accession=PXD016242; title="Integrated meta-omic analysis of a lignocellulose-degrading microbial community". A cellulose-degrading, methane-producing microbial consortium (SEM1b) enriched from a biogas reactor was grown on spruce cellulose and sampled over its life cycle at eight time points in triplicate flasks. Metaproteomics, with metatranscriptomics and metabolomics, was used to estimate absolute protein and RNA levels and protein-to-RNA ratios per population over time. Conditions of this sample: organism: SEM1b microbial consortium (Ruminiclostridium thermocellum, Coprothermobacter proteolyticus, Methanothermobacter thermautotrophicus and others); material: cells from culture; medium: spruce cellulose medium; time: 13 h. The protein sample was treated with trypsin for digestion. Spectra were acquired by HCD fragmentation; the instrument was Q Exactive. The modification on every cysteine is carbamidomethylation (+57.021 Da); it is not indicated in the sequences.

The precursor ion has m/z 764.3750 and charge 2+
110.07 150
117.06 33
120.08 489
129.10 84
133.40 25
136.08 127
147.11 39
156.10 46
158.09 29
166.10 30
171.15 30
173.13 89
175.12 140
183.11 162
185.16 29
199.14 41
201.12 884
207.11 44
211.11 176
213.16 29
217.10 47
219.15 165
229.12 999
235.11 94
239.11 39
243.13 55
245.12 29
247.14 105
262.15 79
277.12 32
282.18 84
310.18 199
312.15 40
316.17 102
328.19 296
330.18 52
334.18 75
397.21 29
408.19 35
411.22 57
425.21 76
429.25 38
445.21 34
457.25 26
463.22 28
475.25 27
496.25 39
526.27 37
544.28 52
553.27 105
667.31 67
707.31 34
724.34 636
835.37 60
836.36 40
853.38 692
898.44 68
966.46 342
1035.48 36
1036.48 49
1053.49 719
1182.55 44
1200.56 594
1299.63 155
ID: EVVFSIEGNGAYSR
Assignment confidence: secure
Elemental formula: C67H102N18O23
Monoisotopic mass: 1526.7365 Da
Mass error: -0.7 ppm
Matched intensity: 87%
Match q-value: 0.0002
Source protein: Peptide chain release factor 1 (prfA, A3DIL4)
Residues the ladder does not order: E1-V2
What each peak is: 175.12: y1 | 262.15: y2 | 425.21: y3 | 496.25: y4 | 553.27: y5 | 667.31: y6 | 724.34: y7 | 853.38: y8 | 966.46: y9 | 1053.49: y10 | 1200.56: y11 | 1299.63: y12 | 229.12: b2 | 328.19: b3 | 475.25: b4 | 158.09: y1-NH3 | 245.12: y2-NH3 | 408.19: y3-NH3 | 707.31: y7-NH3 | 835.37: y8-H2O | 836.36: y8-NH3 | 1035.48: y10-H2O | 1036.48: y10-NH3 | 1182.55: y11-H2O | 211.11: b2-H2O | 310.18: b3-H2O | 457.25: b4-H2O | 544.28: b5-H2O | 201.12: a2 | 171.15: internal VV-CO | 199.14: internal VV | 207.11: internal FS-CO | 217.10: internal FS-H2O | 219.15: internal VF-CO | 235.11: internal FS | 243.13: internal IE | 247.14: internal VF | 316.17: internal VFS-H2O | 334.18: internal VFS | 120.08: imm F | 136.08: imm Y